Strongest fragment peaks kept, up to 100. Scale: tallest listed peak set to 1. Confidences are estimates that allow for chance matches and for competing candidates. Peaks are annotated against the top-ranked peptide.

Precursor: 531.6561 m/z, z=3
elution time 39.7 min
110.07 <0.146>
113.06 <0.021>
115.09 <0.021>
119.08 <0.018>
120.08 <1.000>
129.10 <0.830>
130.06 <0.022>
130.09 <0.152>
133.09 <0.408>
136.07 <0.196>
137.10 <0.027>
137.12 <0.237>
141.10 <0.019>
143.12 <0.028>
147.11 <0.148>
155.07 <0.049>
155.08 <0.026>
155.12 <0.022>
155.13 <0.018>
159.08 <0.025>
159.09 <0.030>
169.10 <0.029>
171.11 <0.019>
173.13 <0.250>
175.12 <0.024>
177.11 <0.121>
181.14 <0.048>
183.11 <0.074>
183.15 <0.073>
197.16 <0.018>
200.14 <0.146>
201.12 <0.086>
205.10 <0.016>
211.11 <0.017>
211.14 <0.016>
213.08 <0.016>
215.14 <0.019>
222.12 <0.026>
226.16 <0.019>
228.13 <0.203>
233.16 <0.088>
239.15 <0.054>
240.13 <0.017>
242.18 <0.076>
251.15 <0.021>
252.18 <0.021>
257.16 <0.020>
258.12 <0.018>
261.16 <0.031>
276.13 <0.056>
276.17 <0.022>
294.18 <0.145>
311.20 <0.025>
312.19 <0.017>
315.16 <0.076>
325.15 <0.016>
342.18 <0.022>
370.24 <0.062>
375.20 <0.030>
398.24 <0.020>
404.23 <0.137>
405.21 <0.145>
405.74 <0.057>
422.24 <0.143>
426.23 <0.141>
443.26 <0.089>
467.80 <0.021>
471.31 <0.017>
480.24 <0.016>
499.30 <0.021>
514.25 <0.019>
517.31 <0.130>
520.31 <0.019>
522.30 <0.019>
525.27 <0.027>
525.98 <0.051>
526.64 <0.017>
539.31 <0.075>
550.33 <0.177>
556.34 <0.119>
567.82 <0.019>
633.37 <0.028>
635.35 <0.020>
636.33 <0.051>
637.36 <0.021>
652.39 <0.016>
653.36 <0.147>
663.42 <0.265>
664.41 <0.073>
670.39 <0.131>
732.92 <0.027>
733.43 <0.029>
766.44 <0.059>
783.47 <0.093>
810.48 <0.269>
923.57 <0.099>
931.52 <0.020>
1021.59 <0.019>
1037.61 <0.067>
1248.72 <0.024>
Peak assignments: 147.11 -> y1 +K, 294.18 -> y2 +F, 422.24 -> y3 +Q, 550.33 -> y4 +K, 663.42 -> y5 +L, 810.48 -> y6 +F, 405.74 -> y6++, 923.57 -> y7 +I, 1037.61 -> y8 +N, 732.92 -> y12++, 443.26 -> b4, 556.34 -> b5 +L, 670.39 -> b6 +N, 783.47 -> b7 +I, 129.10 -> y1-H2O, 130.09 -> y1-NH3, 276.17 -> y2-H2O, 404.23 -> y3-H2O, 405.21 -> y3-NH3, 311.20 -> b3-H2O, 312.19 -> b3-NH3, 426.23 -> b4-NH3, 539.31 -> b5-NH3, 653.36 -> b6-NH3, 766.44 -> b7-NH3, 525.98 -> precursor-NH3+++, 173.13 -> internal SL-CO, 183.11 -> internal SL-H2O, 200.14 -> internal LN-CO, 201.12 -> internal SL, 228.13 -> internal LN, 233.16 -> internal IF-CO, 242.18 -> internal LK, 257.16 -> internal KQ, 261.16 -> internal IF, 276.13 -> internal QF, 315.16 -> internal SLN, 342.18 -> internal NLN, 370.24 -> internal LKQ, 375.20 -> internal NIF, 517.31 -> internal FLKQ, 120.08 -> imm. F
Putative peptide: KSLNLNIFLKQFK
Assignment confidence: secure, 99%
Competing matches: none found
Modified residues: none | Molecular formula: C76H125N19O18 | Calculated monoisotopic mass: 1591.9450 Da | Mass error: +0.9 ppm | Intensity explained: 71% | From protein: Inverted formin-2 (INF2, Q27J81) | Protein positions: 637-649 | Observed mass: 1591.946 Da | Stretches of unproven order: S2-N4

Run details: Organism(s): Homo sapiens. Recorded for this sample: material: primary proximal tubular epithelial cells; method: SILAC spike-in (heavy reference), Q Exactive. Fragmentation technique: HCD.